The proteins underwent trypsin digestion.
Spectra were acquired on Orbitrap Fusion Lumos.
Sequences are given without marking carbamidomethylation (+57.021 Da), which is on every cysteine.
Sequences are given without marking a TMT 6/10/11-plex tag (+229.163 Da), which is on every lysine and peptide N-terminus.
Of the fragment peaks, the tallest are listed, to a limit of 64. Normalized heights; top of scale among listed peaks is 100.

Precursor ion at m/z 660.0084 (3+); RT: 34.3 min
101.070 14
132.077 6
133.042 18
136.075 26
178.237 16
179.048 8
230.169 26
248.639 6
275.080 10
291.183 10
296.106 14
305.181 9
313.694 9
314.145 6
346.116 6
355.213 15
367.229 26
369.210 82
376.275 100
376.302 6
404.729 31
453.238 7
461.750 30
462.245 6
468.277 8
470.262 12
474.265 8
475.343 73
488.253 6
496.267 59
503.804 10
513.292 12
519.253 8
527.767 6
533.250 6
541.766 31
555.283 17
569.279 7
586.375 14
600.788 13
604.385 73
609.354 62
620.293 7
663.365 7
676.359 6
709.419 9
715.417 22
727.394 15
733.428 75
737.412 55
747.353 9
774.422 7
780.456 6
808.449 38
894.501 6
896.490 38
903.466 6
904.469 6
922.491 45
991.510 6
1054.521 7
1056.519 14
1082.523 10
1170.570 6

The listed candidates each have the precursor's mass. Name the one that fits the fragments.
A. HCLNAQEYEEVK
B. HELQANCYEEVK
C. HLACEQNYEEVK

Choose B, HELQANCYEEVK. Matches among the b and y ions: 8 for A, 20 for B and 8 for C.

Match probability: 99%
Marked peaks:
- 376.275: y1
- 369.210: b4²⁺
- 733.428: y4
- 475.343: y2
- 604.385: y3
- 609.354: b3
- 496.267: b2
- 737.412: b4
- 922.491: b6
- 808.449: b5
- 896.490: y5
- 541.766: b7²⁺
- 404.729: b5²⁺
- 461.750: b6²⁺
- 136.075: immonium Y
- 230.169: tag ion
- 367.229: b1
- 715.417: y4-H2O
- 133.042: immonium C(cam)
- 586.375: y3-H2O
- 101.070: immonium Q
- 1056.519: y6
- 1082.523: b7
- 275.080: internal-NC
- 305.181: b3²⁺
- 709.419: a4
- 468.277: a2
- 1054.521: a7
- 453.238: b6-NH3²⁺
- 780.456: a5
- 314.145: internal-QAN
- 533.250: b7-NH3²⁺
- 1170.570: y7
- 248.639: b2²⁺
- 894.501: a6
- 346.116: internal-ANC